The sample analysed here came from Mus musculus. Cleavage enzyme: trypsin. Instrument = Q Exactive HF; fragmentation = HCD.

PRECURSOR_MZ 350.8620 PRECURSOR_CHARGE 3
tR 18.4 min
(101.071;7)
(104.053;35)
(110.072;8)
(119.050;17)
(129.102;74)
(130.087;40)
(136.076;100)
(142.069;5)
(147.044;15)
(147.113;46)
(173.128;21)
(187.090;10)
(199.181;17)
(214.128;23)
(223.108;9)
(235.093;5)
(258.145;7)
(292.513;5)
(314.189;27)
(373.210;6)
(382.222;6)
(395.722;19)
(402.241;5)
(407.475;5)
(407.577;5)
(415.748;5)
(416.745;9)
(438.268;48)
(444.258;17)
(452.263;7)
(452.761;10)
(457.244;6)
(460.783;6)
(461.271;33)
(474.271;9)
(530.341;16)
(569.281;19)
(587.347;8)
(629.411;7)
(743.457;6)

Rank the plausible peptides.
1) YGSNVNRIK (confident)

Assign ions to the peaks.
m/z 147.113: y(1)
m/z 530.341: y(4)
m/z 629.411: y(5)
m/z 743.457: y(6)
m/z 415.748: y(7)++
m/z 444.258: y(8)++
m/z 129.102: y(1)-H2O
m/z 130.087: y(1)-NH3
m/z 136.076: immonium Y